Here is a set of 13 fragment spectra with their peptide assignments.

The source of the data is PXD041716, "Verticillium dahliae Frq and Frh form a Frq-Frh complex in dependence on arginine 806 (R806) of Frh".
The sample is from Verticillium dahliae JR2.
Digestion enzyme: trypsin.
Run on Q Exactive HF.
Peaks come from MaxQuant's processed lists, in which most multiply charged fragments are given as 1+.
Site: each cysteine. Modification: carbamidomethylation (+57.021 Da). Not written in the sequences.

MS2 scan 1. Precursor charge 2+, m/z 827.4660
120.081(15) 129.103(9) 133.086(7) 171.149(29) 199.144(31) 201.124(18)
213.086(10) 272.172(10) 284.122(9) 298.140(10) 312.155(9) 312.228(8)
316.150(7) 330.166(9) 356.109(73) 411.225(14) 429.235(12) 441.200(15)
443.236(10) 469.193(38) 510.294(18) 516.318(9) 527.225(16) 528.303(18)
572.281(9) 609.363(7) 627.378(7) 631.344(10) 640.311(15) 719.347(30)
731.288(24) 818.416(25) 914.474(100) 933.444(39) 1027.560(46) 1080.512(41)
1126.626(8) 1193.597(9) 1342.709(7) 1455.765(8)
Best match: VVIDTVLPWDQIQK
Confidence: 99%
Could also be: n/a
Modified residues: none | Molecular formula: C77H124N18O22 | Share of listed intensity explained: 49% | Neutral mass: 1652.917 Da
Ion assignments: y1-H2O (129.103), a2 (171.149), b2 (199.144), int DTV-H2O (298.140), int IDT-H2O (312.155), b3 (312.228), int DTV (316.150), int IDT (330.166), int VIDT (429.235), b5-H2O (510.294), y4 (516.318), int PWDQ (527.225), b5 (528.303), b6-H2O (609.363), b6 (627.378), y5 (631.344), int PWDQI (640.311), y7 (914.474), y8 (1027.560), y9 (1126.626), y11 (1342.709)

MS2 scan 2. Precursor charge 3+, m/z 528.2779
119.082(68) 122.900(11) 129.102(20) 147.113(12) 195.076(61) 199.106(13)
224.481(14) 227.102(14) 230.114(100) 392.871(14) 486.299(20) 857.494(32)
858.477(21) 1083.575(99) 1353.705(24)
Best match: TQVGNPEGADKPNKK
Confidence: 90%
Could also be: n/a
Modified residues: none | Molecular formula: C66H111N21O24 | Share of listed intensity explained: 64% | From protein: Fructose-bisphosphate aldolase (BJF96_g46, A0A2J8D910) | Taxon: Verticillium dahliae | Neutral mass: 1581.812 Da
Ion assignments: y1-H2O (129.102), y1 (147.113), int PE-CO (199.106), int PE (227.102), b2 (230.114), y4 (486.299), y8 (857.494), y10 (1083.575), y13 (1353.705)

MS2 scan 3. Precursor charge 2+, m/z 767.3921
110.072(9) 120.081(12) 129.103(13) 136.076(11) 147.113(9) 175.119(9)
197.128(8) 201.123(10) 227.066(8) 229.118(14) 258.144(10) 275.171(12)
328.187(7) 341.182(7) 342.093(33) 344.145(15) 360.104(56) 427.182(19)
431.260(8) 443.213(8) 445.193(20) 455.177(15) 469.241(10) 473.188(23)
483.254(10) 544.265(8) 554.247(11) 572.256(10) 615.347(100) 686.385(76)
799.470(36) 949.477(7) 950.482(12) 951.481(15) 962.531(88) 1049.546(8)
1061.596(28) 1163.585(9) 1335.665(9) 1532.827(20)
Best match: EDDLVYIAPSGVQK
Confidence: 99%
Could also be: n/a
Modified residues: none | Molecular formula: C68H108N16O24 | Share of listed intensity explained: 82% | From protein: Methylthioribulose-1-phosphate dehydratase (MDE1, A0AA44WRT2) | Taxon: Verticillium dahliae | Neutral mass: 1532.770 Da
Ion assignments: y1-H2O (129.103), immonium Y (136.076), y1 (147.113), int DL-CO (201.123), b2-H2O (227.066), int DL (229.118), y2-NH3 (258.144), y2 (275.171), int DLV (328.187), int PSGV (341.182), b3-H2O (342.093), int DDL (344.145), b3 (360.104), y4 (431.260), int DDLV (443.213), a4 (445.193), b4-H2O (455.177), int PSGVQ (469.241), b4 (473.188), a5 (544.265), b5-H2O (554.247), b5 (572.256), y6 (615.347), y7 (686.385), y8 (799.470), y9 (962.531), y10 (1061.596)

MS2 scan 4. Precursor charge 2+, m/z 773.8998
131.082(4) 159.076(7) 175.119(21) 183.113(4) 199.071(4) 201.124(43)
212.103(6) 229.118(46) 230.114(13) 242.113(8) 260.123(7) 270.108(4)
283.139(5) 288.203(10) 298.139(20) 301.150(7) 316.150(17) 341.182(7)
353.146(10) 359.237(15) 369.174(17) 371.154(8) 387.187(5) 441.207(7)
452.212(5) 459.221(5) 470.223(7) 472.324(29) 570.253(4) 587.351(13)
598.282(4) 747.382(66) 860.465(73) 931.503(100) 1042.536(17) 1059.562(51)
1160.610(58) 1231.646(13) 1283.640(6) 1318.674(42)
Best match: VESATQAICDLALR
Confidence: 99%
Could also be: n/a
Modified residues: only the fixed ones | Molecular formula: C64H111N19O23S | Share of listed intensity explained: 92% | From protein: Proteasome subunit alpha type (BJF96_g149, A0A444S5Q9) | Taxon: Verticillium dahliae | Neutral mass: 1545.785 Da
Ion assignments: int SA-CO (131.082), int SA (159.076), y1 (175.119), a2 (201.124), int TQ-H2O (212.103), b2 (229.118), int TQ (230.114), int SAT-H2O (242.113), int SAT (260.123), int ATQ-H2O (283.139), y2 (288.203), b3-H2O (298.139), int ATQ (301.150), b3 (316.150), y3 (359.237), b4-H2O (369.174), b4 (387.187), b5-H2O (470.223), y4 (472.324), y5 (587.351), b6-H2O (598.282), y6 (747.382), y7 (860.465), y8 (931.503), y9-NH3 (1042.536), y9 (1059.562), y10 (1160.610), y11 (1231.646), y12 (1318.674)

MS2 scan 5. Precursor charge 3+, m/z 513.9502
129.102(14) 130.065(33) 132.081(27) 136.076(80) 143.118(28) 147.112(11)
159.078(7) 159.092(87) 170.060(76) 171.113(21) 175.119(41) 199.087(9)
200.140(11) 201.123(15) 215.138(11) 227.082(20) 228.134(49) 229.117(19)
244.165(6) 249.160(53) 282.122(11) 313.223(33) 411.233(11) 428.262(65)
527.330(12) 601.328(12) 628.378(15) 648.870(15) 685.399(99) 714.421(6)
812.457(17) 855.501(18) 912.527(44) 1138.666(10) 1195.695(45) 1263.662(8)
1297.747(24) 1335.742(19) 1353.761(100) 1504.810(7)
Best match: WGTGAVRPEQGLLR
Confidence: 90%
Could also be: n/a
Modified residues: none | Molecular formula: C68H110N22O19 | Share of listed intensity explained: 32% | Neutral mass: 1538.829 Da
Ion assignments: immonium W (159.092), y1 (175.119), int GAV (228.134), y12++ (648.870), y7 (812.457), y10 (1138.666), y11 (1195.695), y13-H2O (1335.742), y13 (1353.761)

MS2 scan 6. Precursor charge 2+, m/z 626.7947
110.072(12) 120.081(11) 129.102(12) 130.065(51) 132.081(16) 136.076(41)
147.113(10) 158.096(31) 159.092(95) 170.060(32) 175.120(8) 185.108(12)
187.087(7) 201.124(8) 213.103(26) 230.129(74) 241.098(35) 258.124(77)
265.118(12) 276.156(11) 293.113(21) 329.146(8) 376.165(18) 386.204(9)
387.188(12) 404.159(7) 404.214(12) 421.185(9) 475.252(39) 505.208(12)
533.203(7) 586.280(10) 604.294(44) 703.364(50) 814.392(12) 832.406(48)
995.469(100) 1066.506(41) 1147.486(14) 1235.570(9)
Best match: WAYEVEAQEK
Confidence: 99%
Could also be: n/a
Modified residues: none | Molecular formula: C57H81N13O19 | Share of listed intensity explained: 70% | Neutral mass: 1251.575 Da
Ion assignments: y1-H2O (129.102), immonium Y (136.076), y1 (147.113), immonium W (159.092), a2 (230.129), b2 (258.124), int YE-CO (265.118), y2 (276.156), int YE (293.113), int EAQ (329.146), y3-H2O (386.204), y3-NH3 (387.188), y3 (404.214), b3 (421.185), y4 (475.252), y5-H2O (586.280), y5 (604.294), y6 (703.364), y7-H2O (814.392), y7 (832.406), y8 (995.469), y9 (1066.506)

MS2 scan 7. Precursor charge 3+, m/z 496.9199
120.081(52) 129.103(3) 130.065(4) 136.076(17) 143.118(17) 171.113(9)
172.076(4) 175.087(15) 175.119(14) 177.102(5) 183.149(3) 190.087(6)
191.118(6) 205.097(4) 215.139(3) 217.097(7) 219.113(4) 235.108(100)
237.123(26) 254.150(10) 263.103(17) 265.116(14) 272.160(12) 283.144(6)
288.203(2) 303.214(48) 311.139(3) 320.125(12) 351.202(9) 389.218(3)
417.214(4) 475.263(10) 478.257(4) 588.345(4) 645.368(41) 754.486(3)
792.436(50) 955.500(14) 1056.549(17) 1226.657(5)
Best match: DFGLTYFGLGDKR
Confidence: 99%
Could also be: n/a
Modified residues: none | Molecular formula: C69H101N17O20 | Share of listed intensity explained: 88% | Neutral mass: 1487.738 Da
Ion assignments: immonium F (120.081), immonium Y (136.076), int GL-CO (143.118), int GL (171.113), y1 (175.119), int FG-CO (177.102), int FG (205.097), int LT (215.139), a2 (235.108), int TY-CO (237.123), int GLT-H2O (254.150), b2 (263.103), int TY (265.116), int GLT (272.160), int YF-CO (283.144), y2 (303.214), int YF (311.139), b3 (320.125), y4 (475.263), y8++ (478.257), y5 (588.345), y6 (645.368), y7 (792.436), y8 (955.500), y9 (1056.549), y11 (1226.657)

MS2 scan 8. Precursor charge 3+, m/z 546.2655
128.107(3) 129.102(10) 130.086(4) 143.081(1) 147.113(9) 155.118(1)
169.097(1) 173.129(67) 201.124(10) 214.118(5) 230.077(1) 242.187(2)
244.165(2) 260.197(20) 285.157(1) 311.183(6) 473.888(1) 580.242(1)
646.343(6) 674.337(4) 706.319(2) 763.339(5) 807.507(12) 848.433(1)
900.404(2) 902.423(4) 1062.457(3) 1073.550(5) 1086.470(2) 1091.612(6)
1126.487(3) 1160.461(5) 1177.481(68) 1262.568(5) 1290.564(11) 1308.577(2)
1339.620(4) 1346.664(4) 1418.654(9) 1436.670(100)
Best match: TVPGRPEHGGNCDIK
Confidence: 99%
Could also be: n/a
Modified residues: only the fixed ones | Molecular formula: C67H109N23O23S | Share of listed intensity explained: 64% | Neutral mass: 1635.775 Da
Ion assignments: y1-H2O (129.102), y1-NH3 (130.086), y1 (147.113), a2 (173.129), b2 (201.124), y2-H2O (242.187), y2 (260.197), int PGR (311.183), int PGRPEH (674.337), y6 (706.319), y7 (763.339), y8 (900.404), y10 (1126.487), b12 (1262.568), y12 (1339.620), y13-H2O (1418.654), y13 (1436.670)

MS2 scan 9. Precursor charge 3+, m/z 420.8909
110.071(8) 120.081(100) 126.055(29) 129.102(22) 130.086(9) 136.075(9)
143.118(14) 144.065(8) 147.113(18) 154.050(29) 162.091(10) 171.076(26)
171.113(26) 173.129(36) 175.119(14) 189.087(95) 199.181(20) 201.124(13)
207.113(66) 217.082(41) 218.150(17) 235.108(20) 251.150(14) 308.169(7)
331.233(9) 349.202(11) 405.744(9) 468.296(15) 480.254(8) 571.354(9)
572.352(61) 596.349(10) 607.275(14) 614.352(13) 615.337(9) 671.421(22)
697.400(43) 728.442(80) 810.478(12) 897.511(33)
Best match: SEFSLTQHLAK
Confidence: 99%
Could also be: n/a
Modified residues: none | Molecular formula: C56H89N15O18 | Share of listed intensity explained: 57% | Neutral mass: 1259.651 Da
Ion assignments: immonium H (110.071), immonium F (120.081), y1-H2O (129.102), y1-NH3 (130.086), y1 (147.113), a2 (189.087), y2-NH3 (201.124), int FS-CO (207.113), b2 (217.082), y2 (218.150), int FS (235.108), int HL (251.150), y3 (331.233), y6++ (349.202), y7++ (405.744), y4 (468.296), int LTQH (480.254), y5 (596.349), y6 (697.400), y7 (810.478), y8 (897.511)

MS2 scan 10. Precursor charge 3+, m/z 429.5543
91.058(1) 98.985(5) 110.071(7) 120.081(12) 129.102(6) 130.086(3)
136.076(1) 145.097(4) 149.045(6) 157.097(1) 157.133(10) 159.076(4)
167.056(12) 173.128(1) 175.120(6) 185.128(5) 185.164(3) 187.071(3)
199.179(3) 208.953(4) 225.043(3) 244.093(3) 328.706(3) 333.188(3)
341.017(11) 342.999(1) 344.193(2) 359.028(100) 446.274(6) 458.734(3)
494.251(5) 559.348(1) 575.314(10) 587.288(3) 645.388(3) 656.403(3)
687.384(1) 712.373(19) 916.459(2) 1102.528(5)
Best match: LADAGFHELSAR
Confidence: 99%
Could also be: n/a
Modified residues: none | Molecular formula: C56H87N17O18 | Share of listed intensity explained: 35% | From protein: Vacuolar aminopeptidase 1 (BJF96_g6700, A0AA44WFG0) | Taxon: Verticillium dahliae | Neutral mass: 1285.641 Da
Ion assignments: immonium H (110.071), immonium F (120.081), a2 (157.133), y1 (175.120), b2 (185.128), int DAG (244.093), y3 (333.188), y4 (446.274), y8++ (458.734), y9++ (494.251), y5 (575.314), y11++ (587.288), y6 (712.373), y8 (916.459), y10 (1102.528)

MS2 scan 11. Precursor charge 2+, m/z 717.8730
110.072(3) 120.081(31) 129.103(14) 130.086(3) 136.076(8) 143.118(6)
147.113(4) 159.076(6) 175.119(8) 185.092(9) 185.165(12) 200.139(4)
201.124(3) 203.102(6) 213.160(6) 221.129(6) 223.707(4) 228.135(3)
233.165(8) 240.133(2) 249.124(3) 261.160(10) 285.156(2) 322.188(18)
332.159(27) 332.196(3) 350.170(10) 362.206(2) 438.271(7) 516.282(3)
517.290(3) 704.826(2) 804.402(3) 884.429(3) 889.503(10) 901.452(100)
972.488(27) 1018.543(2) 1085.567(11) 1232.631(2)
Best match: TTFLAPGTEWVGR
Confidence: 99%
Could also be: n/a
Modified residues: none | Molecular formula: C66H99N17O19 | Share of listed intensity explained: 71% | Neutral mass: 1433.731 Da
Ion assignments: immonium F (120.081), int GT (159.076), y1 (175.119), b2-H2O (185.092), b2 (203.102), int TF-CO (221.129), int FL-CO (233.165), int TF (249.124), int FL (261.160), b3-H2O (332.159), int FLA (332.196), b3 (350.170), int TFL (362.206), b5-H2O (516.282), y4 (517.290), y7 (804.402), y8-NH3 (884.429), y8 (901.452), y9 (972.488), y10 (1085.567), y11 (1232.631)

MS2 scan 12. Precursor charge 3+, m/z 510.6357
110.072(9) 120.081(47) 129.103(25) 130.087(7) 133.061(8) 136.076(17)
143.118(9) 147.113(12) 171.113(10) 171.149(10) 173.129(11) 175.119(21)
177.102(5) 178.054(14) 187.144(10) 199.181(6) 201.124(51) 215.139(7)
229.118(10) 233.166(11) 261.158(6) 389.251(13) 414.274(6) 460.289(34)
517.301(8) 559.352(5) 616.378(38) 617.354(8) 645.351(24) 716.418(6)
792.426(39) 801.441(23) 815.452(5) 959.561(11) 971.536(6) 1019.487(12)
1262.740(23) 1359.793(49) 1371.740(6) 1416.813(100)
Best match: LGPFRPFVGVATLR
Confidence: 99%
Could also be: n/a
Modified residues: none | Molecular formula: C73H116N20O16 | Share of listed intensity explained: 56% | From protein: eIF-2-alpha kinase activator GCN1 (BJF96_g988, A0AA44WQQ7) | Taxon: Verticillium dahliae | Neutral mass: 1528.885 Da
Ion assignments: immonium F (120.081), a2 (143.118), b2 (171.113), y1 (175.119), int TL-CO (187.144), int TL (215.139), y3 (389.251), y4 (460.289), y5 (559.352), y6 (616.378), int PFRPF (645.351), b7 (815.452), y9 (959.561), y11 (1262.740), y12 (1359.793), y13 (1416.813)

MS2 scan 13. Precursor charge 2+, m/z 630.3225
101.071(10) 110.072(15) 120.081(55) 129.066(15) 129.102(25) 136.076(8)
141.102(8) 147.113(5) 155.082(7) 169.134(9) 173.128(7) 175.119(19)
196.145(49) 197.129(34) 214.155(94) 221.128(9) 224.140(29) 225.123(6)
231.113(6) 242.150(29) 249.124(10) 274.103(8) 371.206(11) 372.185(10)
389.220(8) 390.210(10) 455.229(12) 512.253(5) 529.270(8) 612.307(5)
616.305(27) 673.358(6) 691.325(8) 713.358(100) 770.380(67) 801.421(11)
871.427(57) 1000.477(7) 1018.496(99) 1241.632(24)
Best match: QIFTGPPENTR
Confidence: 99%
Could also be: n/a
Modified residues: none | Molecular formula: C55H86N16O18 | Share of listed intensity explained: 71% | From protein: Eukaryotic translation initiation factor 3 subunit C (NIP1, A0A366PA69) | Taxon: Verticillium dahliae | Neutral mass: 1258.630 Da
Ion assignments: a1 (101.071), immonium F (120.081), int GP (155.082), y1 (175.119), a2 (214.155), int FT-CO (221.128), b2-H2O (224.140), b2-NH3 (225.123), int FT-H2O (231.113), b2 (242.150), int FT (249.124), b3-H2O (371.206), b3 (389.220), y3 (390.210), y5 (616.305), y6 (713.358), y7 (770.380), y8 (871.427), y9-H2O (1000.477), y9 (1018.496)